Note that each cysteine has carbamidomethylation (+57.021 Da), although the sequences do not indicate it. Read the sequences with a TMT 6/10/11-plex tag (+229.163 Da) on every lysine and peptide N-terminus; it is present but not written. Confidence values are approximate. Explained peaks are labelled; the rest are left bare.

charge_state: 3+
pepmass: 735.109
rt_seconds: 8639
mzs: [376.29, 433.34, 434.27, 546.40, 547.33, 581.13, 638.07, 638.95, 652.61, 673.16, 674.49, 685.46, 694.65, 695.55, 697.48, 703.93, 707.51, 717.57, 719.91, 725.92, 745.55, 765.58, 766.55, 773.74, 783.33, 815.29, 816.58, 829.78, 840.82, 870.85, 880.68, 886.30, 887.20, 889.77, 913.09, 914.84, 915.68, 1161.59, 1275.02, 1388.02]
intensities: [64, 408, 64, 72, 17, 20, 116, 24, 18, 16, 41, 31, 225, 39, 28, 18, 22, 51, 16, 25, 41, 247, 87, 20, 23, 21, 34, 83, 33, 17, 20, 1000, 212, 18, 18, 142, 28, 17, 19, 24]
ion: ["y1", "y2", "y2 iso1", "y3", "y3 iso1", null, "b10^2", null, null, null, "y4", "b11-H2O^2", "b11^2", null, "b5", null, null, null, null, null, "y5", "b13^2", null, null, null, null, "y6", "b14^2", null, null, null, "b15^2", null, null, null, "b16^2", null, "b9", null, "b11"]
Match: GLALLN[Deamidated]GEYLLAAQLGK
Reliability: 90%
Other possibilities: none found
Theoretical neutral mass: 2202.3030 Da
Measured neutral mass: 2202.305 Da
Order not shown by the fragments: G1-L5, N6-Y9

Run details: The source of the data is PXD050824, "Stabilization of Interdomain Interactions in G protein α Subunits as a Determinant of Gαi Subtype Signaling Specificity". Derived from Homo sapiens. Proteins were digested with trypsin. Instrument: Orbitrap Fusion (fragmentation by CID). Fragment tolerance: 0.5 m/z.